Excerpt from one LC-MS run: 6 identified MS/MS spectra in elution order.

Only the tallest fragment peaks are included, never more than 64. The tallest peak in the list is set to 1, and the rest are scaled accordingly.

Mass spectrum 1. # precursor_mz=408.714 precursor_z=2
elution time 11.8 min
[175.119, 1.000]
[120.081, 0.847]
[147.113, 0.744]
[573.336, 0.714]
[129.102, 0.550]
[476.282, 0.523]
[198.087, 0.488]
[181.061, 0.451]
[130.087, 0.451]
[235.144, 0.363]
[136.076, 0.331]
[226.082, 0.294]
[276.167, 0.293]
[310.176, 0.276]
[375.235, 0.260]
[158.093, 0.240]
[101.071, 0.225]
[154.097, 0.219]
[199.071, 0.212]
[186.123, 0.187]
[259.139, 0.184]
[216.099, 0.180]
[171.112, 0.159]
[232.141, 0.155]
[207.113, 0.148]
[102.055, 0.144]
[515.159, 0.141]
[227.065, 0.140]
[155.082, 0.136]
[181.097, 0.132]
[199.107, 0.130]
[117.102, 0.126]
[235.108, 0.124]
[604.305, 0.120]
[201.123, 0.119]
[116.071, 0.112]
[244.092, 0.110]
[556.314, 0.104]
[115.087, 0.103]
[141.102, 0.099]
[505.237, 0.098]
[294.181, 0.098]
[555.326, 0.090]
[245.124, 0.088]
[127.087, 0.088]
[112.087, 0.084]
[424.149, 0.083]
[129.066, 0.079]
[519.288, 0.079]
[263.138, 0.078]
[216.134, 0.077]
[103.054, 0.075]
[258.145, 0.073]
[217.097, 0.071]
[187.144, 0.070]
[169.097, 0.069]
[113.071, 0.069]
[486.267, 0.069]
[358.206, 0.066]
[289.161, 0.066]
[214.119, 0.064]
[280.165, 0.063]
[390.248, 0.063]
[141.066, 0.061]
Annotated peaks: 175.119 [y1 +R] | 276.167 [y2 +T] | 375.235 [y3 +V] | 476.282 [y4 +T] | 573.336 [y5 +P] | 244.092 [b2 +QD] | 158.093 [y1-NH3] | 259.139 [y2-NH3] | 358.206 [y3-NH3] | 555.326 [y5-H2O] | 556.314 [y5-NH3] | 226.082 [b2-H2O] | 227.065 [b2-NH3] | 101.071 [a1] | 216.099 [a2] | 112.087 [imm(R-NH3)]
Sequences that fit:
- QDPTVTR, 99%
Elemental formula: C33H57N11O13
Share of listed intensity explained: 34%
Bonds covered: 5 of 6
Stretches of unproven order: Q1-D2

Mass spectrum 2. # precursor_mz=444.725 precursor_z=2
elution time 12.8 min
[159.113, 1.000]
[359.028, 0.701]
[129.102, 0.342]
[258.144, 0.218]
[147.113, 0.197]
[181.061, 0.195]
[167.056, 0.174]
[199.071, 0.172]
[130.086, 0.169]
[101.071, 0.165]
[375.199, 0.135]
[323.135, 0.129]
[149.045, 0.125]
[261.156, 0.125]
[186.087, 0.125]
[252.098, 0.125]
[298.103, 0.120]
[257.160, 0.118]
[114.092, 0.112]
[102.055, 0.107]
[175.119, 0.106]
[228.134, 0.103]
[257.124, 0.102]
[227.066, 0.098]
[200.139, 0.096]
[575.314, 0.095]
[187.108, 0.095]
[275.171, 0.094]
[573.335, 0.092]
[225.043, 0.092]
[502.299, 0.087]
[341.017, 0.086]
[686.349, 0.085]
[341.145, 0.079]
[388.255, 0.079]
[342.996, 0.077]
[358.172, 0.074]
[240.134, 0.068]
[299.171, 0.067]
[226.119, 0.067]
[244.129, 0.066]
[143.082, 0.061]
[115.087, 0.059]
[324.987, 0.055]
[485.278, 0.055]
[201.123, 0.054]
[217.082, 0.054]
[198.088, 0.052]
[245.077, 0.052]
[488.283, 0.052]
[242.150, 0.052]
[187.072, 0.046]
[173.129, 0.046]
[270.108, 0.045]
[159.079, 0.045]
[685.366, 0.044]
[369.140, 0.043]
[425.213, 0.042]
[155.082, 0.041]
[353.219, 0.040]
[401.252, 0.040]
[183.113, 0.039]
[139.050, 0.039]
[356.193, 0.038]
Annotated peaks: 147.113 [y1 +K] | 275.171 [y2 +Q] | 388.255 [y3 +L] | 502.299 [y4 +N] | 573.335 [y5 +A] | 245.077 [b2 +ED] | 129.102 [y1-H2O] | 130.086 [y1-NH3] | 257.160 [y2-H2O] | 258.144 [y2-NH3] | 227.066 [b2-H2O] | 298.103 [b3-H2O] | 369.140 [b4-H2O] | 102.055 [a1] | 217.082 [a2] | 101.071 [imm(Q)]
Sequences that fit:
- EDAANLQK, 99%
Elemental formula: C36H61N11O15
Share of listed intensity explained: 27%
Bonds covered: 6 of 7
Stretches of unproven order: E1-D2

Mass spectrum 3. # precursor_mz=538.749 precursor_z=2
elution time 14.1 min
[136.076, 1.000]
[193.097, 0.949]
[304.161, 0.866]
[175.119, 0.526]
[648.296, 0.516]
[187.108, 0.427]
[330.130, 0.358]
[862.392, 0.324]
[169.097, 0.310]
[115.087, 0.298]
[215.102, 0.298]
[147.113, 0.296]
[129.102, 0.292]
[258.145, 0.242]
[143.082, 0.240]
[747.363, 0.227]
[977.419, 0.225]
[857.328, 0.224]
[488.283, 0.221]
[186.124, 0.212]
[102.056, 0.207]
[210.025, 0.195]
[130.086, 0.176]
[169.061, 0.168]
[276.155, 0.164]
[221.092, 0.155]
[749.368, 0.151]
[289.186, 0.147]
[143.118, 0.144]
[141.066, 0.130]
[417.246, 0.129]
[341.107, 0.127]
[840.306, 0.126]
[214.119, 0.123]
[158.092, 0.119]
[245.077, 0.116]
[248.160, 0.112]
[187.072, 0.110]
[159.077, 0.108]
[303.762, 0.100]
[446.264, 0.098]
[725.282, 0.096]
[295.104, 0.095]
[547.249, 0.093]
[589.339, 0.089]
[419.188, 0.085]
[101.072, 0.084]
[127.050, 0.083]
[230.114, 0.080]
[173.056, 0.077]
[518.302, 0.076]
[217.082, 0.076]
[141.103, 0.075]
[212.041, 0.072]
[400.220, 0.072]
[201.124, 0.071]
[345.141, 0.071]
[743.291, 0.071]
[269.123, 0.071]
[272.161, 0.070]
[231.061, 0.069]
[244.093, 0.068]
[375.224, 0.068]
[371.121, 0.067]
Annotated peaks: 175.119 [y1 +R] | 304.161 [y2 +E] | 419.188 [y3 +D] | 547.249 [y4 +Q] | 648.296 [y5 +T] | 747.363 [y6 +V] | 862.392 [y7 +D] | 977.419 [y8 +D] | 215.102 [b2 +VD] | 330.130 [b3 +D] | 158.092 [y1-NH3] | 187.108 [a2] | 345.141 [int. TQD] | 101.072 [imm(Q)] | 102.056 [imm(E)]
Sequences that fit:
- VDDVTQDER, 99%
Elemental formula: C42H69N13O20
Share of listed intensity explained: 35%
Bonds covered: 8 of 8
Stretches of unproven order: none

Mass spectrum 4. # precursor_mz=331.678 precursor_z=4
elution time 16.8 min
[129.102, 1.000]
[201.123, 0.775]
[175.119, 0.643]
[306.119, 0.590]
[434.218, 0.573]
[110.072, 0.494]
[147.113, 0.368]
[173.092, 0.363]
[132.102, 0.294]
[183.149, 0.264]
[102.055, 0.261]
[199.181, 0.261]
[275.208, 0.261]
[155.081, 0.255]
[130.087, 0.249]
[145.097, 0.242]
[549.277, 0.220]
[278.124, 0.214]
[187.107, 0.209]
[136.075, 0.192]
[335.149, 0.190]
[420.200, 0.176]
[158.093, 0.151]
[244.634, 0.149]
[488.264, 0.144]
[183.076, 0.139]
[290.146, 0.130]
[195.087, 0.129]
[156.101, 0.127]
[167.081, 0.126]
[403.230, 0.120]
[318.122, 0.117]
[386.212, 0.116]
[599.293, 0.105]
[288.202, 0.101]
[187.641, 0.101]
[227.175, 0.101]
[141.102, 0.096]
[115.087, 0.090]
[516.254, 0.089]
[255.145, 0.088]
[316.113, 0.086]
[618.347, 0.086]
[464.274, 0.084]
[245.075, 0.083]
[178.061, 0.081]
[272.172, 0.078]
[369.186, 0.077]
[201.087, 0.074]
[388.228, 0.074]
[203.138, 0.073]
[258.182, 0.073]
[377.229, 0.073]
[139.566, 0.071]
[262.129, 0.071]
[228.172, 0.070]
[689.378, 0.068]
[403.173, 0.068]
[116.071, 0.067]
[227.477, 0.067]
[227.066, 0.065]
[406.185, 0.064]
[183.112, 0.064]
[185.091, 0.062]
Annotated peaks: 147.113 [y1 +K] | 275.208 [y2 +K] | 187.641 [y3++ +V] | 618.347 [y5 +ED] | 689.378 [y6 +A] | 129.102 [y1-H2O] | 130.087 [y1-NH3] | 258.182 [y2-NH3] | 306.119 [b3-H2O] | 403.173 [b4-H2O] | 516.254 [b5-H2O] | 102.055 [a1] | 316.113 [int. AED] | 110.072 [imm(H)]
Sequences that fit:
- EGHPITAEDVKK, 90%
Elemental formula: C57H94N16O20
Share of listed intensity explained: 32%
Bonds covered: 5 of 11
Stretches of unproven order: E1-T6, E8-D9

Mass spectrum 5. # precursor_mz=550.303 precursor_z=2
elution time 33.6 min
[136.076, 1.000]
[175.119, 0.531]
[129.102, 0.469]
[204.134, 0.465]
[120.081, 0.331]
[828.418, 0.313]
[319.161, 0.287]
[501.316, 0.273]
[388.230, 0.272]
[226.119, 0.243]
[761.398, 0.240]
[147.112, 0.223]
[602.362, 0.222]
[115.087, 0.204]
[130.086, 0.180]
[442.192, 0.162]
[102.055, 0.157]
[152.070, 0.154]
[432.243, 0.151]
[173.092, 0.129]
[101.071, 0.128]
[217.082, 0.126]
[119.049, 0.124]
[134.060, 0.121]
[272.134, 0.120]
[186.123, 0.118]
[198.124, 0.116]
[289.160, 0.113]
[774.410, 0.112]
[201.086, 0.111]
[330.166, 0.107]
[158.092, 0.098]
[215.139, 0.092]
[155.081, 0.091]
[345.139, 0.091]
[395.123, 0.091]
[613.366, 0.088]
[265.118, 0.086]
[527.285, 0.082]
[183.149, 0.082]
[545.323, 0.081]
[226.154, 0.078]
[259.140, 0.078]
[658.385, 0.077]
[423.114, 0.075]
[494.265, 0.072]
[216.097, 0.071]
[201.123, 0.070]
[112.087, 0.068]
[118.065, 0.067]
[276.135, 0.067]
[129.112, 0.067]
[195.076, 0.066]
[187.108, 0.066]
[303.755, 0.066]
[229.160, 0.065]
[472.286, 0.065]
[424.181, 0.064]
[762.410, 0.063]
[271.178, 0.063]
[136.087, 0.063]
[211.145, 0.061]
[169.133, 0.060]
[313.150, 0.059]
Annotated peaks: 147.112 [y1 +K] | 204.134 [y2 +G] | 319.161 [y3 +D] | 432.243 [y4 +I] | 545.323 [y5 +I] | 761.398 [y7 +SE] | 211.145 [b2 +LP] | 129.102 [y1-H2O] | 130.086 [y1-NH3] | 186.123 [y2-H2O] | 187.108 [y2-NH3] | 183.149 [a2] | 101.071 [imm(Q)] | 102.055 [imm(E)]
Sequences that fit:
- LPQSEIIDGK, 99%
Elemental formula: C48H82N12O17
Share of listed intensity explained: 28%
Bonds covered: 7 of 9
Stretches of unproven order: L1-P2, S4-E5

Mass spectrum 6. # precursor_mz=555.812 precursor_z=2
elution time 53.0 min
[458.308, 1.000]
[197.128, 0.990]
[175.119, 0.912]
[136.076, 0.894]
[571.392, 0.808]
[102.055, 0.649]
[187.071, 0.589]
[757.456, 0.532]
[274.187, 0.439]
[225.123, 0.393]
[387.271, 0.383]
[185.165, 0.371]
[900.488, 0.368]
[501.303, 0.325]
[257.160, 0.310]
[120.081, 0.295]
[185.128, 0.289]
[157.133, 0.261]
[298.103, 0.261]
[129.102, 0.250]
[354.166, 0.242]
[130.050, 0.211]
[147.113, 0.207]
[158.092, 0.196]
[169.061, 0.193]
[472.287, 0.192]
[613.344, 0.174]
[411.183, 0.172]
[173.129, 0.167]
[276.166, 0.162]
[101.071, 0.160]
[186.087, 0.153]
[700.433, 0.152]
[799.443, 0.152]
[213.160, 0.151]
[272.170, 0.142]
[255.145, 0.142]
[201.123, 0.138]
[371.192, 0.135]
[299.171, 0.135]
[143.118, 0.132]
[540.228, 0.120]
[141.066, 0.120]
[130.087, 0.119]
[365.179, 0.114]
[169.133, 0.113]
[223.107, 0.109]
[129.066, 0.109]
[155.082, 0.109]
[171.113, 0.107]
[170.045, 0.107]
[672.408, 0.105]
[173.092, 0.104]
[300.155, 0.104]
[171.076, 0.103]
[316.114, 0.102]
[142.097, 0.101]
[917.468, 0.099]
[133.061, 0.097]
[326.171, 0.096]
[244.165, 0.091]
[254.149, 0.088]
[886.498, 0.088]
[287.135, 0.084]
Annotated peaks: 175.119 [y1 +R] | 274.187 [y2 +V] | 387.271 [y3 +I] | 458.308 [y4 +A] | 571.392 [y5 +I] | 700.433 [y6 +E] | 757.456 [y7 +G] | 886.498 [y8 +E] | 225.123 [b2 +(pyro)-QL] | 354.166 [b3 +E] | 411.183 [b4 +G] | 540.228 [b5 +E] | 158.092 [y1-NH3] | 257.160 [y2-NH3] | 197.128 [a2] | 326.171 [a3] | 157.133 [int. IA-CO] | 169.061 [int. EG-H2O] | 185.128 [int. IA] | 185.165 [int. IV-CO] | 187.071 [int. EG] | 213.160 [int. IV] | 298.103 [int. EGE-H2O] | 300.155 [int. LEG] | 316.114 [int. EGE] | 371.192 [int. GEIA] | 101.071 [imm(Q)] | 102.055 [imm(E)]
Sequences that fit:
- (pyro)-QLEGEIAIVR, 99%
Elemental formula: C49H83N13O16
Share of listed intensity explained: 62%
Bonds covered: 8 of 9
Stretches of unproven order: Q1-L2

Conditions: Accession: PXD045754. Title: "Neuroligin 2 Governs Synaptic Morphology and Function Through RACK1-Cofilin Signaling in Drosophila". Material from Drosophila melanogaster was analysed. The study asks how Drosophila Neuroligin 2 (DNlg2) controls F-actin assembly at the neuromuscular junction. Mass spectrometry was used to find DNlg2-interacting proteins. One experiment used GFP-Trap pull-down of EGFP-tagged DNlg2 against a GFP-only control. The other used GST pull-downs of the extracellular and intracellular DNlg2 fragments incubated with adult fly head lysate. Experimental condition: extract: affinity pull-down. Proteins were subjected to digestion with trypsin. How were the spectra acquired? On Q Exactive, using HCD.